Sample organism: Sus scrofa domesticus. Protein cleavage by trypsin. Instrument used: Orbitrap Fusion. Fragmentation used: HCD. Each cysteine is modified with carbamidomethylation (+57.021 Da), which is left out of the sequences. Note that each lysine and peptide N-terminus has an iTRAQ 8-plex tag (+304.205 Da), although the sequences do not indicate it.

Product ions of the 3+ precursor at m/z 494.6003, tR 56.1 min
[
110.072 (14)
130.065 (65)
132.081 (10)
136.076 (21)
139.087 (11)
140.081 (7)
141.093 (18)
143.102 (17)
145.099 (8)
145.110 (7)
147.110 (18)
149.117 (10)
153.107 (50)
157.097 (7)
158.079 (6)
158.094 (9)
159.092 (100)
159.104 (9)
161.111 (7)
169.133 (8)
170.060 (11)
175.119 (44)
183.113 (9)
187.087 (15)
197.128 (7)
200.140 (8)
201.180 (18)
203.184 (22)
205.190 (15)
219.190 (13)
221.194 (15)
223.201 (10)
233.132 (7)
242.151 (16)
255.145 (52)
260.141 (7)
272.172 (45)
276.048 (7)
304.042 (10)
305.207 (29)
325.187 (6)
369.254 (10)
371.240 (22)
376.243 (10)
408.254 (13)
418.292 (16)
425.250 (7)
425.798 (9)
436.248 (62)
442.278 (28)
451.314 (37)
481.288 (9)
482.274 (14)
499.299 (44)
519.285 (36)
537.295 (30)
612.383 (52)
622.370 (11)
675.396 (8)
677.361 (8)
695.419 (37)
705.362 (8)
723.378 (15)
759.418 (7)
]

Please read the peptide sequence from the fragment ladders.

In neutral form, the 3+ precursor at m/z 494.6003 has a mass of 1480.779 Da.

The y ions, taken from the C-terminus, build up from water plus a proton (19.018):
y1 175.119: +156.101 = R
y2 272.172: +97.053 = P
y3 371.240: +99.068 = V
y4 499.299: +128.059 = Q
y5 612.383: +113.084 = L/I
y6 759.418: +147.035 = M(+15.99)
Interval from the last y ion to the full peptide (MH+): 722.37 = unidentified residues

What the steps support is [722.37]M(+15.99)LQVPR; they leave the rest open. L stands for leucine or isoleucine, which have the same mass.

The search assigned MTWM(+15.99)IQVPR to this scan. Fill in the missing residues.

The gap of 722.37 is (+304.21)-MTW, calculated 722.373.
The peptide's calculated mass is 1480.784 Da.

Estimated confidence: 99%
Ion assignments: 175.119 is y1, 272.172 is y2, 371.240 is y3, 499.299 is y4, 612.383 is y5, 759.418 is y6, 723.378 is b3, 158.094 is y1-NH3, 255.145 is y2-NH3, 481.288 is y4-H2O, 482.274 is y4-NH3, 695.419 is y6-CH4SO, 169.133 is internal-VP-CO, 197.128 is internal-VP, 242.151 is internal-IQ, 325.187 is internal-QVP, 159.092 is imm. W